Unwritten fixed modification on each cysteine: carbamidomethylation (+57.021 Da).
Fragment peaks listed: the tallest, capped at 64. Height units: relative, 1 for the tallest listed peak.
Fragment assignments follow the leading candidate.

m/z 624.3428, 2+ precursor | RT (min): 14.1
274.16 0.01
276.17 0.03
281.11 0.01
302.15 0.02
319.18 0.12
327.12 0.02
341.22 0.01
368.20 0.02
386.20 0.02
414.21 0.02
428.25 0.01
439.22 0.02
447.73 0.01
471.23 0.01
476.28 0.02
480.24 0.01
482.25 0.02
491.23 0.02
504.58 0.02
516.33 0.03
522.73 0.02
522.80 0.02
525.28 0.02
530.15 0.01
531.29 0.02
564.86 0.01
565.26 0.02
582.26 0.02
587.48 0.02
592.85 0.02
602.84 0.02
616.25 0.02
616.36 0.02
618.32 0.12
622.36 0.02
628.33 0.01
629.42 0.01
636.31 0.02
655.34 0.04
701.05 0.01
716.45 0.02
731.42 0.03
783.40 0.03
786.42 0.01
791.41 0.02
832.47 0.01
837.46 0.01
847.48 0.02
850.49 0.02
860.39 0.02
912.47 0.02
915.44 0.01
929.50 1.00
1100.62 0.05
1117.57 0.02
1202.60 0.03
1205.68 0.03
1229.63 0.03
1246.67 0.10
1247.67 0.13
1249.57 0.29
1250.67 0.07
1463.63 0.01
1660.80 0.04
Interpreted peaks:
531.29 → y4+
618.32 → y5+ +S
731.42 → y6+ +L
832.47 → y7+ +T
929.50 → y8+ +P
1100.62 → y9+ +K[Carbamyl]
319.18 → b2+ +FK[Carbamyl]
386.20 → y3-NH3+
912.47 → y8-NH3+
302.15 → b2-NH3+
655.34 → int. PTLSQQ
Peptide: FK[Carbamyl]PTLSQQQK - 0.90
PTMs: carbamylation on K2
Theoretical neutral mass: 1246.6670 Da
Mass error: +3.3 ppm
Matched intensity: 49%
Backbone bonds with an ion: 6 of 9
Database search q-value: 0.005
Measured neutral mass: 1246.671 Da
Residues the ladder does not order: Q7-K10

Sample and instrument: Source organism: Homo sapiens. Protease used: trypsin. Measured on maXis.